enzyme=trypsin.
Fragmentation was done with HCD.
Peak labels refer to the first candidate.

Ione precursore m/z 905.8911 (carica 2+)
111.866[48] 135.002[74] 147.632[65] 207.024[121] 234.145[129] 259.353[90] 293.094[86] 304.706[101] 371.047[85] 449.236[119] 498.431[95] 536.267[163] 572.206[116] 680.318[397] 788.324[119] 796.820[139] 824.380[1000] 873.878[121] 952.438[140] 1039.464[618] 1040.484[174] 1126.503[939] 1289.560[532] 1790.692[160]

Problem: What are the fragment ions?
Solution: {"y2": 234.145, "y4": 449.236, "y5": 536.267, "y7": 680.318, "y9": 824.380, "y10": 952.438, "y11": 1039.464, "y12": 1126.503, "y13": 1289.560, "y16-H2O²⁺": 796.820}

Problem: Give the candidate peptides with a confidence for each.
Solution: LSSSM[Oxidation]YSSQGSSGSSQSK [99%]

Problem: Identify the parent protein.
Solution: Mediator of RNA polymerase II transcription subunit 1 (MED1, Q15648), residues 1127 to 1144.

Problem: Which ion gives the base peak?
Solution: Ion: y9. m/z: 824.380. Corresponds to the last 9 residues (GSSGSSQSK), charge 1+.

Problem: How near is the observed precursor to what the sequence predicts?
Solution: -0.6 ppm, based on a calculated m/z of 905.8916.

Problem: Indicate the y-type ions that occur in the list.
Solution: y2, y4, y5, y7, y9, y10, y11, y12 and y13.